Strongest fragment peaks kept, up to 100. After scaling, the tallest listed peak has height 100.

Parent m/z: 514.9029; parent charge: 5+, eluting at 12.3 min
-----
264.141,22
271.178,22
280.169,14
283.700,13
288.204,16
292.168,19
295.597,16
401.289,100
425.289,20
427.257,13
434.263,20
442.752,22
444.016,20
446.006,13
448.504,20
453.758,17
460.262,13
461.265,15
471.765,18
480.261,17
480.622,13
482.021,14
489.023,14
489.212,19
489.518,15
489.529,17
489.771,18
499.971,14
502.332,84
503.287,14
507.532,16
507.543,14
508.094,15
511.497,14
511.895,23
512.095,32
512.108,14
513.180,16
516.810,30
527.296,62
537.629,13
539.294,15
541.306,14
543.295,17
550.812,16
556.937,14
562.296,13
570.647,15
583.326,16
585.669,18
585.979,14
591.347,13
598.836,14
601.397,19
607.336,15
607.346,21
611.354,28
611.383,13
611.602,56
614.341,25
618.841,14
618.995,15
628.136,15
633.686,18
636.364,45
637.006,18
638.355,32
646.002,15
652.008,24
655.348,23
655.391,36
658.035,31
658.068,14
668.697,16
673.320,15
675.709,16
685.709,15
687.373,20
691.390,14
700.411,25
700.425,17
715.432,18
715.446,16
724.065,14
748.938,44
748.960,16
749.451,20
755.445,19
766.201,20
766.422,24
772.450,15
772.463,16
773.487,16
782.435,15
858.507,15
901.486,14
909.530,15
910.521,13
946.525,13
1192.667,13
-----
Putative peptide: KLRAADQYKPKAKYHGNVTLLR
Confidence: 99%
Other possibilities: nothing close
PTMs: none; Precursor error: +6.8 ppm; Bonds covered: 12 of 21; Protein: Fatty acid synthase (Fasn, P19096); Residues: 2419-2440; Order not shown by the fragments: K1-D6, Q7-Y8, A12-Y14, L21-R22
Assigned peaks: 271.178 -> y2-NH3; 288.204 -> y2; 401.289 -> y3; 425.289 -> KPKA internal; 502.332 -> y4; 511.497 -> precursor-NH3^5; 601.397 -> y5; 636.364 -> y11++; 638.355 -> b6-NH3; 655.391 -> b6; 700.411 -> y12++; 715.446 -> y6; 724.065 -> b19+++; 748.938 -> y13++; 755.445 -> y7-NH3; 766.422 -> b7-NH3; 772.463 -> y7; 909.530 -> y8; 946.525 -> b8

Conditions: Species sampled: Mus musculus. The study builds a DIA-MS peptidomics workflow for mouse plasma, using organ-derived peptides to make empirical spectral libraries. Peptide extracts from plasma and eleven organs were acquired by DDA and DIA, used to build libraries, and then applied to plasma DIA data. Recorded for this sample: material: liver; extract: endogenous peptide extract. The peptides were not produced by a protease digestion step. Measurements were performed with timsTOF HT as the instrument.